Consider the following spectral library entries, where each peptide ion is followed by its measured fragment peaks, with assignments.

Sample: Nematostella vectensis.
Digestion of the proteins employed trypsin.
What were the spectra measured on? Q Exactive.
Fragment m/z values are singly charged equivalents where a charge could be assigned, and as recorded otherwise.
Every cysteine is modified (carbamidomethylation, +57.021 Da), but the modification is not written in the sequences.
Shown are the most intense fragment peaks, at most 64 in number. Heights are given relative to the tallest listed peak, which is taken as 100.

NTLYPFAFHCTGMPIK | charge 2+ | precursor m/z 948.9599
136.076 11 immonium Y
147.113 3 y1
157.098 2
171.077 2
175.119 10
183.149 2 int. PI-CO
188.103 6 a2
198.087 6 b2-H2O
211.144 2 int. PI
213.085 2
216.098 27 b2
230.113 24
232.557 1
245.128 2 int. PF
246.127 2
256.165 6
283.177 3
285.156 2
301.186 11 a3
311.172 14 b3-H2O
311.201 2
316.166 2 int. PFA
325.188 3
329.182 22 b3
336.120 3
343.163 3
357.249 12 y3
388.200 2
389.148 2
403.230 7
416.195 2
492.241 2 b4
600.298 2
605.286 2
703.722 2
736.325 3
742.333 3
760.320 2 int. PFAFHC
806.396 2 y7
822.353 10
864.420 6
906.514 2
918.387 2
943.450 8 y8
945.472 2
979.450 6
1049.428 15
1090.524 4 y9
1126.511 3
1161.558 3 y10
1255.544 3
1308.625 5 y11
1370.594 13
1371.563 2
1405.670 100 y12
1483.675 9
1504.609 2
1568.735 13 y13
1568.746 3
1639.673 6
1643.717 3
1667.660 3
1668.694 3
1742.763 12
Match probability: 0.99

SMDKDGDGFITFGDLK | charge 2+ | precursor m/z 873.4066
120.081 23 immonium F
129.103 59 y1-H2O
130.086 18 y1-NH3
136.075 10
143.082 12
147.113 20 y1
175.119 4
178.053 12
191.085 10 a2
203.085 9
210.024 4
211.144 16
219.080 5 b2
226.119 19
244.128 18
260.197 38 y2
267.109 10
274.187 5
283.144 6
320.128 6
324.129 4
368.157 28
383.167 20
389.214 5
394.137 4
397.245 4
411.162 65
432.244 19 y4
487.248 11
503.256 13
577.231 11 b5
579.311 16 y5
593.305 5
616.339 14
621.301 23
680.360 32 y6
691.371 11
706.393 5
706.863 4 y13 2+
707.362 9
727.925 11
734.382 43
749.268 8 b7
793.444 5 y7
851.971 10
852.484 18
869.875 4
953.372 4 b9
997.530 15 y9
1012.576 100
1014.567 14
1125.654 6
1134.577 4
1169.589 16 y11
1170.575 10
1224.731 9
1284.604 14 y12
1285.622 14
1335.794 99
1337.813 10
1487.604 5
1527.729 12 y14
1704.943 7
1728.890 9
Match probability: 0.99